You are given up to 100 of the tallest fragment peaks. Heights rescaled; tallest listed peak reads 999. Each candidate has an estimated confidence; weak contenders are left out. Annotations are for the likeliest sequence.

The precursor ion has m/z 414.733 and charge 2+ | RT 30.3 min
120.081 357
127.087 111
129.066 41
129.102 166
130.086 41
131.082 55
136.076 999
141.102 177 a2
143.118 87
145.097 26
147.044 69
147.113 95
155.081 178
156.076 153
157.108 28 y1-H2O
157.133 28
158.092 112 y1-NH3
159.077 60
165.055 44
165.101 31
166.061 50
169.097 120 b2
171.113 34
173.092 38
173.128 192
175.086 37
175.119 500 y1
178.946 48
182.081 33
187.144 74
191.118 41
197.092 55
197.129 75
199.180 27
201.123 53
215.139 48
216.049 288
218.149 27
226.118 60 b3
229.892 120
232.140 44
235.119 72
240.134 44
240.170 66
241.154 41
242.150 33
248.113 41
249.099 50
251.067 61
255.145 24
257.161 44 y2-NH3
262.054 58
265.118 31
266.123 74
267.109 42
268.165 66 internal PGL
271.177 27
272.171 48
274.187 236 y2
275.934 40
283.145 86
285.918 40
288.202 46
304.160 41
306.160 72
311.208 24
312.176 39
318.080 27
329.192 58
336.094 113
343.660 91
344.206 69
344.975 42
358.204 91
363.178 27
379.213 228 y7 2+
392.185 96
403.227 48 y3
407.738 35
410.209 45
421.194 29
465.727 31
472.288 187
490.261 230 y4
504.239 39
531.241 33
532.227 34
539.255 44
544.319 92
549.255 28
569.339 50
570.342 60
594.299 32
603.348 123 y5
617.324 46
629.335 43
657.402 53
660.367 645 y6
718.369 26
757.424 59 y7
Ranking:
1. APGLSEVR [near certain, 99%]
Mods: none
Chemical formula: C35H61N11O12
Intensity explained: 29%
Bonds covered: 7 of 7
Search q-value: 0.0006
From protein: PID domain-containing protein (PTSG_00264, F2TVZ7)
Taxon: Salpingoeca rosetta
Observed mass: 827.451 Da

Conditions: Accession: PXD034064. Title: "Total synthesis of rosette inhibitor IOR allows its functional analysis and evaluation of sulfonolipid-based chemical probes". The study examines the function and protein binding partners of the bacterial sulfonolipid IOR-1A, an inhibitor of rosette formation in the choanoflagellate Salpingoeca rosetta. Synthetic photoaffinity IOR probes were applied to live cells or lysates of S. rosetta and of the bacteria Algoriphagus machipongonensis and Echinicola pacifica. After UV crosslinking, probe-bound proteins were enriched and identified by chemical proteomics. Proteins were subjected to digestion with trypsin.